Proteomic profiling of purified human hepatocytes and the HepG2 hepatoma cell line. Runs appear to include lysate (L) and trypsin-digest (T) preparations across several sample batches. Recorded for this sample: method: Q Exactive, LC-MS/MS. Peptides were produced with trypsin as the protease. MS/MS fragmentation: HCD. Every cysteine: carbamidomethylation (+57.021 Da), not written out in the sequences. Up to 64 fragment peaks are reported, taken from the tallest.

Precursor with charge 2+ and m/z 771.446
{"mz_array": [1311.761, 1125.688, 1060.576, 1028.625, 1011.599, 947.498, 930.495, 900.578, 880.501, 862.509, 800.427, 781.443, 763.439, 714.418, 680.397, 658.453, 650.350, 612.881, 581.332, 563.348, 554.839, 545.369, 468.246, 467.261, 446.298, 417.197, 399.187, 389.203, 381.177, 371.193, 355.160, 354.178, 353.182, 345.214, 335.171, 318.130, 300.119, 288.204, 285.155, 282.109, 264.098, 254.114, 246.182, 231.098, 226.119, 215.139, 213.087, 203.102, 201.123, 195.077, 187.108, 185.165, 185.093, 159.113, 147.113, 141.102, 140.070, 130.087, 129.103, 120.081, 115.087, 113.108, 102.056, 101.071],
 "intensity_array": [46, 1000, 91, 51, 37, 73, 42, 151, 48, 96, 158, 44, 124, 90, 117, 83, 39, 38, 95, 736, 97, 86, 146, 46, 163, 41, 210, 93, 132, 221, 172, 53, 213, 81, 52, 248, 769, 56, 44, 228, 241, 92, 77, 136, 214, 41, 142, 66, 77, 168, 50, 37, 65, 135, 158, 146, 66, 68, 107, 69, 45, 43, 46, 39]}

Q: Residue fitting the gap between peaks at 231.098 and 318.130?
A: Observed 87.032, residue mass 87.032, matched to serine (S).

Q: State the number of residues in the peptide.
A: 14 residues.

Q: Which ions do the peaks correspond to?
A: {"y1": 147.113, "y2": 246.182, "y4": 446.298, "y5": 545.369, "y6": 658.453, "y8": 900.578, "y10": 1125.688, "y10++": 563.348, "y11++": 612.881, "b2": 231.098, "b3": 318.130, "b4": 417.197, "y1-H2O": 129.103, "y1-NH3": 130.087, "y10-NH3++": 554.839, "b2-H2O": 213.087, "b3-H2O": 300.119, "b4-H2O": 399.187, "a1": 102.056, "a2": 203.102, "a4": 389.203, "int. SV-CO": 159.113, "int. SV": 187.108, "int. VT": 201.123, "int. PQ": 226.119, "int. QEL-H2O": 353.182, "int. PQE": 355.160, "int. QEL": 371.193, "int. PQEL": 468.246, "int. PQELL": 581.332, "int. PQELLV": 680.397, "Imm-Q": 101.071}

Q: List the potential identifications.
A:
1) ETSVPQELLVTVVK (high, 99%)

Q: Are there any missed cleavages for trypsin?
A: None.

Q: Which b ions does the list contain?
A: b2, b3 and b4.